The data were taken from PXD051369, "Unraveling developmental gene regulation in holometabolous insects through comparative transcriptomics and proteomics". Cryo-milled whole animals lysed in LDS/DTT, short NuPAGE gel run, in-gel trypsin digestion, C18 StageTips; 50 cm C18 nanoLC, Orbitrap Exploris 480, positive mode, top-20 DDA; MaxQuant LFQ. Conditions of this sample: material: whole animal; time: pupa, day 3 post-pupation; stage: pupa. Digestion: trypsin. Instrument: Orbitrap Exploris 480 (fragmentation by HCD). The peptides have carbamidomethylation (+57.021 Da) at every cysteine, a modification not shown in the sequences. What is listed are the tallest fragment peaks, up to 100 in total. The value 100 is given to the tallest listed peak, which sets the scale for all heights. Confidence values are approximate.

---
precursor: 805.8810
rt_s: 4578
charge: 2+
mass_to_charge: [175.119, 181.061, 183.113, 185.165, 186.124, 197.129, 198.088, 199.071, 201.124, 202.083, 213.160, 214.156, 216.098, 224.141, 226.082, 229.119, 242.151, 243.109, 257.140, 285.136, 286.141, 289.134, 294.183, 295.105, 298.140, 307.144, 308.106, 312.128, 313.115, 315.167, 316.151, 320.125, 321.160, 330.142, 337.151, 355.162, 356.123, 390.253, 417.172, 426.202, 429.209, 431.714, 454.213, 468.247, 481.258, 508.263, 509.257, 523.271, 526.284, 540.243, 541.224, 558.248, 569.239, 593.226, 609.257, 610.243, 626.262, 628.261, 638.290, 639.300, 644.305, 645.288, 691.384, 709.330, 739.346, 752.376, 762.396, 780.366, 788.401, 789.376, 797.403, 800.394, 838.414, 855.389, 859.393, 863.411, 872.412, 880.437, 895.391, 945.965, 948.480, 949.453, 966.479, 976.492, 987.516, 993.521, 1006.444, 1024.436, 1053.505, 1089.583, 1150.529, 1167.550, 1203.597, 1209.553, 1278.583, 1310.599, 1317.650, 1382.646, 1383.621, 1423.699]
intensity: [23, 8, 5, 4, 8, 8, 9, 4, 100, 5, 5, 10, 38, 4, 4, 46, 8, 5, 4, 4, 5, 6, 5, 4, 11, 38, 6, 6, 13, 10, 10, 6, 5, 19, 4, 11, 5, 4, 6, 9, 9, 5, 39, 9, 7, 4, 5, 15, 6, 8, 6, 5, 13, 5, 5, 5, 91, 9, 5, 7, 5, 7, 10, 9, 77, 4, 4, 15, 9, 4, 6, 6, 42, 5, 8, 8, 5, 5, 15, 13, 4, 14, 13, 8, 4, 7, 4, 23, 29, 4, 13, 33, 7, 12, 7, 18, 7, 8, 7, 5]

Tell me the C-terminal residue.
K = lysine.

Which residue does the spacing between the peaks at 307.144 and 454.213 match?
The step is 147.069; phenylalanine (F) has residue mass 147.068 and matches it.

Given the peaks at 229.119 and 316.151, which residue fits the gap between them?
The residue matching the gap of 87.032 is serine (S), residue mass 87.032.

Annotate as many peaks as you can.
307.14 (y2 +CK), 454.21 (y3 +F), 569.24 (y4 +D), 626.26 (y5 +G), 739.35 (y6 +I), 838.41 (y7 +V), 966.48 (y8 +Q), 1053.51 (y9 +S), 1167.55 (y10 +N), 1382.65 (y12 +SQ), 229.12 (b2 +DL), 316.15 (b3 +S), 558.25 (b5 +QN), 645.29 (b6 +S), 872.41 (b8 +QV), 289.13 (y2-H2O), 949.45 (y8-NH3), 1150.53 (y10-NH3), 1278.58 (y11-NH3), 639.30 (y11-H2O^2+), 298.14 (b3-H2O), 426.20 (b4-H2O), 540.24 (b5-H2O), 541.22 (b5-NH3), 628.26 (b6-NH3), 855.39 (b8-NH3), 201.12 (a2), 185.17 (int(VI-CO)), 198.09 (int(SQ-H2O)), 202.08 (int(NS)), 213.16 (int(VI)), 216.10 (int(SQ)), 243.11 (int(QN)), 286.14 (int(IGD)), 308.11 (int(FC)), 315.17 (int(SQV)), 320.13 (int(GDF)), 330.14 (int(SQN)), 417.17 (int(SQNS)), 429.21 (int(NSQV))

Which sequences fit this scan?
DLSQNSQVIGDFCK
Reliability: almost certain
Alternative assignments: n/a